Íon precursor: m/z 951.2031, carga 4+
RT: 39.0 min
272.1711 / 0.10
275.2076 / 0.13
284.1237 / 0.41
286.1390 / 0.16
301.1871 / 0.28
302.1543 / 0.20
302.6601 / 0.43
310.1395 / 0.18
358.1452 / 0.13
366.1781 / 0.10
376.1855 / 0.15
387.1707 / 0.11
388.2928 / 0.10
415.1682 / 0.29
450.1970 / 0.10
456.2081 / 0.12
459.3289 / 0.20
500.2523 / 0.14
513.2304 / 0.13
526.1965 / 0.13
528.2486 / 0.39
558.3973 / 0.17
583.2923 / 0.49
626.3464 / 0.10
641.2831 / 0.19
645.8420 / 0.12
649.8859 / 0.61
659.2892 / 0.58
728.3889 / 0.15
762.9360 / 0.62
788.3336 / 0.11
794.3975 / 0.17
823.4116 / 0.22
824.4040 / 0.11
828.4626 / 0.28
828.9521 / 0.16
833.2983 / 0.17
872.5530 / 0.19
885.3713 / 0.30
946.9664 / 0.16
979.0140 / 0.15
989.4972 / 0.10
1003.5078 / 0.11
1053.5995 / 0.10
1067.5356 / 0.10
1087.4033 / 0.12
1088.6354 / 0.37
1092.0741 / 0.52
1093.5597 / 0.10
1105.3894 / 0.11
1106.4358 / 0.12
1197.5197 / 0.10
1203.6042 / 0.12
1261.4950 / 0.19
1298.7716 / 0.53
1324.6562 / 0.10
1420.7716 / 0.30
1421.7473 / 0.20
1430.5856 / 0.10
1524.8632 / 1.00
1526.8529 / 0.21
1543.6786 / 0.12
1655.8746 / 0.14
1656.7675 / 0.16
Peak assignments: 275.2076 = y_2 +KK, 388.2928 = y_3 +L, 459.3289 = y_4 +A, 558.3973 = y_5 +V, 872.5530 = y_8 +SQV, 1088.6354 = y_10 +SE, 1298.7716 = y_12 +PI, 649.8859 = y_12^2, 1524.8632 = y_14 +PE, 762.9360 = y_14^2, 1655.8746 = y_15 +M, 828.4626 = y_15^2, 979.0140 = y_18^2 +GML, 1092.0741 = y_20^2 +PE, 728.3889 = y_20^3, 513.2304 = b_5, 641.2831 = b_6 +Q, 788.3336 = b_7 +M(ox), 1105.3894 = b_10 +DDS, 1261.4950 = b_12 +VG, 366.1781 = b_4-H2O, 1087.4033 = b_10-H2O, 284.1237 = PEG internal, 286.1390 = GVE internal, 302.1543 = GML internal, 358.1452 = MPE internal, 456.2081 = PTEQ internal, 528.2486 = PEGML internal, 659.2892 = PEGMLM internal
Proposed peptide: ANPTEQM(ox)DDSVGVEEPEGMLMPEPISESQVVALKK selected as M+1, high, 90%
Chemical formula: C160H262N40O60S3
Calculated monoisotopic mass: 3799.7842 Da
Share of listed intensity explained: 58%
Cleavages seen: 16 of 34
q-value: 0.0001
Protein's organism: Echinococcus multilocularis
Observed mass: 3800.783 Da (M+1 peak)
Residues the ladder does not order: A1-E5, D8-S10, V11-G12, V13-E15, P16-E17, G18-L20, P22-E23, P24-I25, S26-E27, S28-V30

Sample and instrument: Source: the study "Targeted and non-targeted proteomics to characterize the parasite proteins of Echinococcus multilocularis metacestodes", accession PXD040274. Organism: Echinococcus multilocularis. Sample details: material: metacestode vesicle tissue; method: nanoLC C18, Q Exactive, data-dependent label-free. Protein digestion was performed with trypsin. Fragmented using HCD.